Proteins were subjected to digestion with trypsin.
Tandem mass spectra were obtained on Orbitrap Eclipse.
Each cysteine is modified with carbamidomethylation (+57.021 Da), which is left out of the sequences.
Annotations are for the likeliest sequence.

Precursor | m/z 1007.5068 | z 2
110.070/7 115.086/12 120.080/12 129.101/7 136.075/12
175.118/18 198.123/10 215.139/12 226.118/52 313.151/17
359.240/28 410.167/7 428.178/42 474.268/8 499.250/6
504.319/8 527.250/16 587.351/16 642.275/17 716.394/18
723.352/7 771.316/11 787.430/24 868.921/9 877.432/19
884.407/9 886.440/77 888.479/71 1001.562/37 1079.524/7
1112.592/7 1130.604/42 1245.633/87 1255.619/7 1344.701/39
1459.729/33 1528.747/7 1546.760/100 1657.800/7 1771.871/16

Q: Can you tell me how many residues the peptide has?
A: Residue count: 18.

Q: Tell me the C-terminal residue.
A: R, that is, arginine.

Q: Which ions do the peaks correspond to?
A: y1 +R 175.12, y3 +AL 359.24, y4 +D 474.27, y5 +L 587.35, y6 +E 716.39, y7 +A 787.43, y8 +T 888.48, y9 +I 1001.56, y10 +E 1130.60, y11 +D 1245.63, y12 +V 1344.70, y13 +D 1459.73, y14 +S 1546.76, y16 +PQ 1771.87, y16 2+ 886.44, b8 884.41, y10-H2O 1112.59, y14-H2O 1528.75, y15-NH3 1657.80, y16-H2O 2+ 877.43, a2 215.14, internal PQ-CO 198.12, internal PQ 226.12, internal PQS 313.15, internal PQSD 428.18, internal PQSDV 527.25, internal PQSDVD 642.28

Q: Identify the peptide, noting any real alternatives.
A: ELPQSDVDEITAELDALR
Posterior probability: 99%

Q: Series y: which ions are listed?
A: y1, y3, y4, y5, y6, y7, y8, y9, y10, y11, y12, y13, y14 and y16.